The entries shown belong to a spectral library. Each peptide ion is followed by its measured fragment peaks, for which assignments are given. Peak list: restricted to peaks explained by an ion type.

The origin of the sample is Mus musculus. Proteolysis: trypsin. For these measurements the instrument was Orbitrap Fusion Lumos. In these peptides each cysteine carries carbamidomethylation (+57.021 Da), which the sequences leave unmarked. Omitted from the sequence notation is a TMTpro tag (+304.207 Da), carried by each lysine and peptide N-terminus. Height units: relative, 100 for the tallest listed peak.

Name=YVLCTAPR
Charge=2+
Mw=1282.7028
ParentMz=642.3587
MZ	Int.	Annotation
112.087	12	imm R-NH3
136.075	26	imm Y
158.092	21	y1-NH3
175.119	51	y1
255.145	100	y2-NH3
272.171	52	y2
305.214	40	cleaved tag
326.182	18	y3-NH3
333.122	7	internal CTA
343.208	24	y3
373.190	9	internal VLC
440.282	21	a1
444.255	16	y4
468.277	56	b1
539.351	8	a2
567.345	80	b2
587.261	7	y5-NH3
604.286	16	y5
680.429	48	b3
717.370	21	y6
812.463	8	a4
816.437	20	y7
840.459	19	b4
923.494	9	b5-H2O
941.507	13	b5
Estimated confidence: confident

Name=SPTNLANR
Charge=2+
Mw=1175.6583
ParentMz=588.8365
MZ	Int.	Annotation
112.087	7	imm R-NH3
158.092	16	y1-NH3
175.118	80	y1
272.135	29	y2-NH3
289.161	13	y2
295.139	22	internal PTN-H2O
305.214	19	cleaved tag
313.150	53	internal PTN
343.172	9	y3-NH3
360.198	18	y3
364.251	13	a1
392.246	59	b1
426.234	31	internal PTNL
473.282	16	y4
497.271	18	internal PTNLA
570.298	17	y5-NH3
572.335	11	b3-H2O
611.313	9	internal PTNLAN
676.393	8	a4
688.372	7	y6
704.388	75	b4
768.398	23	y7-NH3
785.424	58	y7
789.476	6	a5
817.471	15	b5
888.508	7	b6
1176.663	100	p
Estimated confidence: confident

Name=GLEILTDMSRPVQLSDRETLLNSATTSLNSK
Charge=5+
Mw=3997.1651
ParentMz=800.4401
MZ	Int.	Annotation
202.082	11	internal NS
228.134	11	internal VQ
305.214	54	cleaved tag
362.235	18	b1
451.319	99	y1
475.319	14	b2
538.351	63	y2
604.361	94	b3
634.386	8	y3-H2O
635.368	30	y3-NH3
652.394	100	y3
717.445	66	b4
748.447	12	y4-NH3
765.476	30	y4
830.526	9	b5
852.508	9	y5
891.487	13	b21+++
958.524	9	b23+++
982.197	13	b24+++
1046.600	25	b7
2531.378	42	a20
2559.375	59	b20
2786.495	56	b22
2845.527	25	a23
2856.501	20	b23-NH3
2873.533	24	b23
Estimated confidence: confident

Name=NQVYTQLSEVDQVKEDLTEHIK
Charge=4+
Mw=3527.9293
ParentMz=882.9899
MZ	Int.	Annotation
110.071	27	imm H
136.075	40	imm Y
217.081	7	internal SE
229.117	5	internal EV
230.113	13	internal TQ
265.117	7	internal YT
305.214	24	cleaved tag
351.234	7	y3++
419.256	16	b1
451.319	95	y1
547.315	87	b2
564.402	36	y2
618.388	12	a3
646.383	100	b3
677.380	8	internal KED
701.461	25	y3
781.452	7	a4
809.446	45	b4
830.503	7	y4
861.013	7	y9++
892.484	25	b5-H2O
910.493	22	b5
931.549	7	y5
974.567	5	y11++
1038.550	29	b6
1044.636	5	y6
1581.802	6	b11
2063.156	12	y12
Estimated confidence: confident